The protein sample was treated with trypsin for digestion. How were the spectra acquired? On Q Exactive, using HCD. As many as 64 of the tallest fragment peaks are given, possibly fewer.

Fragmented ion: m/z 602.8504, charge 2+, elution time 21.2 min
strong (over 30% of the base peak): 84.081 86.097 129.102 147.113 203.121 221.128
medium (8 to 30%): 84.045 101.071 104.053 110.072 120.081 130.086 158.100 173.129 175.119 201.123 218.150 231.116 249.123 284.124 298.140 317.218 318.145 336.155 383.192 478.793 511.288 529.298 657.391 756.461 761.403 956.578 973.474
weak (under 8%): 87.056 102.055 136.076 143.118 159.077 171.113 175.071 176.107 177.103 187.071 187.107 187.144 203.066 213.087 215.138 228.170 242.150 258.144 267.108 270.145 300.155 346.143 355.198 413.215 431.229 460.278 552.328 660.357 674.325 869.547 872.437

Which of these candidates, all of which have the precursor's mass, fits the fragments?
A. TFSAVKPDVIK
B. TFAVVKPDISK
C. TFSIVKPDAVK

TFSIVKPDAVK, listed as C. Count the b and y ions that match: 7 for A, 5 for B and 11 for C.

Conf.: very high
Fragment matches: 84.081 = imm(K-NH3), 86.097 = imm(L/I), 120.081 = imm(F), 129.102 = y1-H2O, 130.086 = y1-NH3, 143.118 = int AV-CO, 147.113 = y1, 159.077 = int DA-CO, 171.113 = int AV, 173.129 = int SI-CO, 187.071 = int DA, 201.123 = int SI, 213.087 = int PD, 221.128 = a2, 228.170 = y2-H2O, 231.116 = b2-H2O, 249.123 = b2, 284.124 = int PDA, 317.218 = y3, 318.145 = b3-H2O, 336.155 = b3, 383.192 = int PDAV, 431.229 = b4-H2O, 478.793 = y9++, 511.288 = y5-H2O, 529.298 = y5, 552.328 = y10++, 657.391 = y6, 756.461 = y7, 869.547 = y8, 956.578 = y9
Another precursor seems to contribute: MVDALNFHEK (2+, m/z 602.30): 346.143 = b3, 413.215 = y3, 674.325 = y5, 973.474 = y8